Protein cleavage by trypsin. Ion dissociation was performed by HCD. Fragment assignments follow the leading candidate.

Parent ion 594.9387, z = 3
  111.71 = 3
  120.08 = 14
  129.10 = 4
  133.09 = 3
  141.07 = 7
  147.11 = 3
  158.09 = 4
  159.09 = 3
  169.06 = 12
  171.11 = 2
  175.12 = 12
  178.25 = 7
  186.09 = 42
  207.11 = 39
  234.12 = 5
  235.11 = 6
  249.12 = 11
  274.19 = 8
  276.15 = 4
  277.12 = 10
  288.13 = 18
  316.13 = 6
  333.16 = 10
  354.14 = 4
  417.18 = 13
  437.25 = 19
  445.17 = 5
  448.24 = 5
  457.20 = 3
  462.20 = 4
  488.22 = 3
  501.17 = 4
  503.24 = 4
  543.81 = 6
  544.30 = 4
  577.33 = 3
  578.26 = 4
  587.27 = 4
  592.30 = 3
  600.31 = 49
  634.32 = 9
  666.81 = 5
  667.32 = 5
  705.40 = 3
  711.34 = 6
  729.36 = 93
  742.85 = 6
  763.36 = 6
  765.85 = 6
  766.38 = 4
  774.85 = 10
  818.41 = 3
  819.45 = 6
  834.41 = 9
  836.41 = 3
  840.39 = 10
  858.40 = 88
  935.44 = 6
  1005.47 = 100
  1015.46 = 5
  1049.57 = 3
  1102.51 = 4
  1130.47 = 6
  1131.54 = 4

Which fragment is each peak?
147.11: y(1)
276.15: y(2)
448.24: y(4)
634.32: y(5)
763.36: y(6)
834.41: y(7)
935.44: y(8)
666.81: y(11)(2+)
774.85: y(13)(2+)
235.11: b(2)
129.10: y(1)-H2O
742.85: y(13)-CH4SO(2+)
765.85: y(13)-H2O(2+)
207.11: a(2)
120.08: imm(F)
159.09: imm(W)

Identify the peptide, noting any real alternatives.
SFTDHM[Oxidation]LTAEWTAEK (near certain, 99%)
Likely co-fragmented peptide: ANFEEYYVR, 2+, precursor 595.78. Ions: y(1) 175.12, b(2) 186.09, y(2) 274.19, b(3) 333.16, y(3) 437.25, b(4) 462.20, y(4) 600.31, y(5) 729.36, y(6) 858.40, y(7) 1005.47